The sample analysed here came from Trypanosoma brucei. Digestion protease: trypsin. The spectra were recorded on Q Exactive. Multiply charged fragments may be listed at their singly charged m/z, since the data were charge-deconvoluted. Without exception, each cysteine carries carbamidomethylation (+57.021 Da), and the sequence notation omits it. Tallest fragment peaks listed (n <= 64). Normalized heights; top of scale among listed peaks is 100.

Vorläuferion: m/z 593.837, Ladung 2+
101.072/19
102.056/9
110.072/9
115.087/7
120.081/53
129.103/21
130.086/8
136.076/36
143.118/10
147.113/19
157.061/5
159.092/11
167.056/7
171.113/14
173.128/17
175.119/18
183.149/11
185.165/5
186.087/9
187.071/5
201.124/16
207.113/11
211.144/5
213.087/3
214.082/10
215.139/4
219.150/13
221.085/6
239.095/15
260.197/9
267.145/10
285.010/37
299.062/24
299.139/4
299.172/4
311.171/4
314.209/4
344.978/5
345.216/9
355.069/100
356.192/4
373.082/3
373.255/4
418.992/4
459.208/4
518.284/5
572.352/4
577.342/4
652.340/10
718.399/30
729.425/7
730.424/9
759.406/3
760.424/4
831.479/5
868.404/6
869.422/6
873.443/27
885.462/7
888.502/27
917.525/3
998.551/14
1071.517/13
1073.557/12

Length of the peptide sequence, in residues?
It has 11 residues.

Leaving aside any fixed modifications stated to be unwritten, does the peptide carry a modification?
Negative.

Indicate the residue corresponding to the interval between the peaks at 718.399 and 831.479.
The peaks are 113.080 apart, matching leucine or isoleucine (L/I) with residue mass 113.084.

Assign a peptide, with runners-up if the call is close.
- LGQGISLEEIK [0.99]

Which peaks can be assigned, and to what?
718.399 is y6+; 888.502 is y8+; 129.103 is y1-H2O+; 147.113 is y1+; 101.072 is Q immonium; 998.551 is y9-H2O+; 171.113 is b2+; 143.118 is a2+; 102.056 is E immonium; 260.197 is y2+; 130.086 is y1-NH3+; 518.284 is y4+; 831.479 is y7+; 356.192 is b4+; 299.172 is b3+

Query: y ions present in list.
y1, y2, y4, y6, y7 and y8.

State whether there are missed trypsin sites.
The peptide contains none.

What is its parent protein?
Glycerol-3-phosphate dehydrogenase [NAD(+)], glycosomal (GPD, P90593), residues 275 to 285.